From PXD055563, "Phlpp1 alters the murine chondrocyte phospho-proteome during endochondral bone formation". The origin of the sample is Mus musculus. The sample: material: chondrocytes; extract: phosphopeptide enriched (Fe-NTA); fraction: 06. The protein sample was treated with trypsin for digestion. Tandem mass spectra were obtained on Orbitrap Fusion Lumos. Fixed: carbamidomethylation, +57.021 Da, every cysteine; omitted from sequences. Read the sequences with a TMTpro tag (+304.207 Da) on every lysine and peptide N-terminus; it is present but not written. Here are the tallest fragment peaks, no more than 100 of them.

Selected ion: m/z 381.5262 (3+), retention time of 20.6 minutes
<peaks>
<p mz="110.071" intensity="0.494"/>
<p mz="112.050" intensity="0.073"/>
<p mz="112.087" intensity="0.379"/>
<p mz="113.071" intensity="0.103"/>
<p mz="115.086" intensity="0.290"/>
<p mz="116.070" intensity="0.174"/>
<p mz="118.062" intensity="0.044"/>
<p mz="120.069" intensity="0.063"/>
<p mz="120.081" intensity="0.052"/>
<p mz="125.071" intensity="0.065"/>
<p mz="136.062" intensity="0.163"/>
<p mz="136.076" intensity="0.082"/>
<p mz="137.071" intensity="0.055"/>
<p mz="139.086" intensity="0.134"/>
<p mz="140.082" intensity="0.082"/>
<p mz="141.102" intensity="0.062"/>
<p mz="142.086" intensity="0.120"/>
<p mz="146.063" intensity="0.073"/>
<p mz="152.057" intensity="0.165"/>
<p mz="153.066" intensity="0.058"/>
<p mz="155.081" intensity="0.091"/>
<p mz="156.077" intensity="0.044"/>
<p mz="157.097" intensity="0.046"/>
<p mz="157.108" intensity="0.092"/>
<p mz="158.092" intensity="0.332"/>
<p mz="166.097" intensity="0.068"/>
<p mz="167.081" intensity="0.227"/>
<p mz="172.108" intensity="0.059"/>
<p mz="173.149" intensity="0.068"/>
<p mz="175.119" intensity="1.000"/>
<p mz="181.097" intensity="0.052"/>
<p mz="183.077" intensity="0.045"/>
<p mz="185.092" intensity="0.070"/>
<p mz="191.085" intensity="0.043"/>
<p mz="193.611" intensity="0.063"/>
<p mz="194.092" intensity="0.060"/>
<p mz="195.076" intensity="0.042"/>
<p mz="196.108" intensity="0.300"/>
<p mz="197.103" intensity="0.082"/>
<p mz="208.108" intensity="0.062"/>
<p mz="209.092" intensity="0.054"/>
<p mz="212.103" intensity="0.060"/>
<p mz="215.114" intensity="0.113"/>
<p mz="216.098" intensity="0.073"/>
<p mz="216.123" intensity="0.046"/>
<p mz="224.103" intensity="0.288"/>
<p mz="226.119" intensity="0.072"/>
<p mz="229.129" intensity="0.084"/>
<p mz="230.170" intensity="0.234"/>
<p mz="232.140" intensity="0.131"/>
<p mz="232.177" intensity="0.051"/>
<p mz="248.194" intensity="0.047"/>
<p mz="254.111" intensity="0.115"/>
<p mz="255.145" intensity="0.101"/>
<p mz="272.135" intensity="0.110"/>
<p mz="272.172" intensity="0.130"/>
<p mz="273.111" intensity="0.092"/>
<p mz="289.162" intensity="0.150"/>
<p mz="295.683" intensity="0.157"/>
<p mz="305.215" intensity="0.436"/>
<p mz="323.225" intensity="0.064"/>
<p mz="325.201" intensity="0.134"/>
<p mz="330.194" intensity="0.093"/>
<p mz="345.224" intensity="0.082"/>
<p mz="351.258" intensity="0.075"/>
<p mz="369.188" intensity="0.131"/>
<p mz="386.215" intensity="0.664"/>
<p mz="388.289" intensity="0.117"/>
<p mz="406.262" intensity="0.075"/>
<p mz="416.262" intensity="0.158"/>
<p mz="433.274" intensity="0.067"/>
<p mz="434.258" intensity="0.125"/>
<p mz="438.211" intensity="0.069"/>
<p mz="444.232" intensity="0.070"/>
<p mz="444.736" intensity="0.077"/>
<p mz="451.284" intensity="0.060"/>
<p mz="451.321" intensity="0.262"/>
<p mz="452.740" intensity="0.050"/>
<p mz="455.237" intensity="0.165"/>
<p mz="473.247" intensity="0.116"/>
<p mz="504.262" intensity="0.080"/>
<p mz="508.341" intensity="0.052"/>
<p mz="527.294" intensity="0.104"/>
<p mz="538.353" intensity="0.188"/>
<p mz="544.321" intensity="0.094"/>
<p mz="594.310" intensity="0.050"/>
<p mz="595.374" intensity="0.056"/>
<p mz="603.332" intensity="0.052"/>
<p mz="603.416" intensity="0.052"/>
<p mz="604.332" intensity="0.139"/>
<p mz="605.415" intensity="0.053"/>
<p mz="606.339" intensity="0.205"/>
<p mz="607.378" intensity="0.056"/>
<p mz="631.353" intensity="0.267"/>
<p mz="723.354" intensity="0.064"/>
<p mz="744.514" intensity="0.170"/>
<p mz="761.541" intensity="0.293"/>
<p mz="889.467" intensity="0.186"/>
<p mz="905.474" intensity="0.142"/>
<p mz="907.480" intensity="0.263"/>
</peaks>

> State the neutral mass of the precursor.
1141.557 Da. Working: subtract the proton mass 1.00728 from the m/z, then multiply by 3.

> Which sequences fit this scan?
  ERS(+79.97)PGGR	0.99

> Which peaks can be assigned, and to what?
175.119 y1
232.140 y2
289.162 y3
386.215 y4
193.611 y4(2+)
434.258 b1
295.683 b2(2+)
157.108 y1-H2O
158.092 y1-NH3
215.114 y2-NH3
272.135 y3-NH3
369.188 y4-NH3
455.237 y5-H3PO4
330.194 b3-H3PO4(2+)
406.262 a1
212.103 int PGG
112.087 imm R-NH3
305.215 tag ion